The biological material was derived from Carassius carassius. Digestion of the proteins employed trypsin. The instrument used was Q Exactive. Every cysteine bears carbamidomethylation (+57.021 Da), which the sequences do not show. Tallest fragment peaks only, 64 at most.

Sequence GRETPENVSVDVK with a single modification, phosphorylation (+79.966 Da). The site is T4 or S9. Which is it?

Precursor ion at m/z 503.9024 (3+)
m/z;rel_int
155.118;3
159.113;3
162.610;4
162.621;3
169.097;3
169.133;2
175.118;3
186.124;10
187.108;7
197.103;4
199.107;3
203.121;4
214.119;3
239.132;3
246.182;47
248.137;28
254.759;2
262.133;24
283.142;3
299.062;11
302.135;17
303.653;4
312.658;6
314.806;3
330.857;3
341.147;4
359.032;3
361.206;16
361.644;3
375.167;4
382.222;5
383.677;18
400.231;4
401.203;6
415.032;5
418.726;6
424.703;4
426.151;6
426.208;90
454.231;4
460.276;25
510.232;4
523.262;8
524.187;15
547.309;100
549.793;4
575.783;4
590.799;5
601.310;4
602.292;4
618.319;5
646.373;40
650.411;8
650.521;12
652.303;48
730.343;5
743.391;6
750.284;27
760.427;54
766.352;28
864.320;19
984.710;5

Evidence: y5 at 547.309, y6 at 646.373 and y7 at 760.427. Fits T4. Does not fit S9. The modified site is T4, giving GRET(+79.97)PENVSVDVK.

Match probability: 99%
Assignments: {"246.182": "y2", "361.206": "y3", "460.276": "y4", "547.309": "y5", "646.373": "y6", "760.427": "y7", "524.187": "b4", "750.284": "b6", "864.320": "b7", "743.391": "y7-NH3", "197.103": "b2-NH3", "426.208": "b4-H3PO4", "523.262": "b5-H3PO4", "262.133": "b5-H3PO4²⁺", "652.303": "b6-H3PO4", "766.352": "b7-H3PO4", "383.677": "b7-H3PO4²⁺", "159.113": "int(VS-CO)", "169.097": "int(VS-H2O)", "186.124": "int(NV-CO)", "187.108": "int(VS)", "214.119": "int(NV)", "302.135": "int(SVD)", "341.147": "int(PEN)", "401.203": "int(VSVD)"}